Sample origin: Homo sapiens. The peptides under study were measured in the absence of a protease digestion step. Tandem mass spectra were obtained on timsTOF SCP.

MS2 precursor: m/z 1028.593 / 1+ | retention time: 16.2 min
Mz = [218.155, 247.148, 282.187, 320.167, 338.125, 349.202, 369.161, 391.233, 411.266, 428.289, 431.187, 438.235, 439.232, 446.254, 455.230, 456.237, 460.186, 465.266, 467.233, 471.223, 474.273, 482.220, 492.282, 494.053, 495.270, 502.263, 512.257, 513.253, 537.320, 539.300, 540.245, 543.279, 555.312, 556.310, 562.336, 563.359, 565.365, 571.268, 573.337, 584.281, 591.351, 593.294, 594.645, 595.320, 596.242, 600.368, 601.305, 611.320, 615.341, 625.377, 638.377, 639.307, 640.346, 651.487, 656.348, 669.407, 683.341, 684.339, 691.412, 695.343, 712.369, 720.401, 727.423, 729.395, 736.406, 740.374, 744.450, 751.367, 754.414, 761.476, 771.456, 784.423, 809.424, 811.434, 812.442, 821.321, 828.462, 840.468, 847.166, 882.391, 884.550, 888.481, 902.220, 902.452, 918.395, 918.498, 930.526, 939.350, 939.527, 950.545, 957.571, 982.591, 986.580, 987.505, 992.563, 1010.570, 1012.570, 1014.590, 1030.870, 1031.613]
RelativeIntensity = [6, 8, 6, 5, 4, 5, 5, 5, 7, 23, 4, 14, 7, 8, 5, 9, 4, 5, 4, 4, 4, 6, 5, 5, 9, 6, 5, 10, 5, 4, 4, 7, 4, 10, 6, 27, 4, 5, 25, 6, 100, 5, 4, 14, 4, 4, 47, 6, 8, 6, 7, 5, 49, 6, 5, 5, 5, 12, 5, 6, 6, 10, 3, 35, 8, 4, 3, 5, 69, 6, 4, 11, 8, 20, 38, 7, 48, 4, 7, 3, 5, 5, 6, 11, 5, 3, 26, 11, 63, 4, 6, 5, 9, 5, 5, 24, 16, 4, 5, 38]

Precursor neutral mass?
A neutral mass of 1027.586 Da follows from (m/z − 1.00728) × 1.

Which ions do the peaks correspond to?
391.233: internal VKY
411.266: b(4)-NH3
428.289: b(4)
438.235: y(4)
439.232: y(4) iso1
455.230: internal KYY
492.282: internal TVKY
512.257: internal KYYG
563.359: a(5)
573.337: b(5)-H2O
591.351: b(5)
601.305: y(5)
712.369: y(6)-NH3
729.395: y(6)
736.406: b(6)-H2O
754.414: b(6)
811.434: b(7)
828.462: y(7)
939.527: b(8)
1010.570: prec-H2O

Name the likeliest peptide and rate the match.
- VTVKYYGKA, confident

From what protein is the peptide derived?
Xaa-Arg dipeptidase (PM20D2, Q8IYS1), residues 206 to 214.